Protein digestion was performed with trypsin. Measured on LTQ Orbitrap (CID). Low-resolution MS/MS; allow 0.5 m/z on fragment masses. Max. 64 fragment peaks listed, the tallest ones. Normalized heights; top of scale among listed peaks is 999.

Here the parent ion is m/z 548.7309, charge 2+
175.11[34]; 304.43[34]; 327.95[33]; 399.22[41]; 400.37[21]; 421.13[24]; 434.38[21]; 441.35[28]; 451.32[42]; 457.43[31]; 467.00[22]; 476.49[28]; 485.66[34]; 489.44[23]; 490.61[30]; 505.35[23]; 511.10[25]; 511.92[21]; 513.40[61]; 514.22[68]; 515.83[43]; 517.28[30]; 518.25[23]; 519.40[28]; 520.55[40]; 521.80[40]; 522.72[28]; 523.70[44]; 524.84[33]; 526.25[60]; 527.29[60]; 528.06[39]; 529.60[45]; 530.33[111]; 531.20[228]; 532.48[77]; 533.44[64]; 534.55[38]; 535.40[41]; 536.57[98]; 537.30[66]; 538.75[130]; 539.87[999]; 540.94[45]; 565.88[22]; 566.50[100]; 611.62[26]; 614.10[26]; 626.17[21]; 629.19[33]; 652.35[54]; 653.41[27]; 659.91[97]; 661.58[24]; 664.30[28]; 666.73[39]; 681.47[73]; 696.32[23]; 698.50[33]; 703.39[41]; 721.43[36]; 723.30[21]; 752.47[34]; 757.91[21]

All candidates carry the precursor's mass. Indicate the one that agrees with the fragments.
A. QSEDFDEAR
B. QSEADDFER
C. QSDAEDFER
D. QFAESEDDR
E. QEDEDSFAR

B. b and y ions with a match: 4 for A, 8 for B, 6 for C, 3 for D and 1 for E.

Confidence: 0.99
Annotation:
m/z 175.11: y1
m/z 451.32: y3
m/z 566.50: y4
m/z 681.47: y5
m/z 752.47: y6
m/z 531.20: b5
m/z 399.22: b4-17
m/z 513.40: b5-18
m/z 539.87: parent-18^2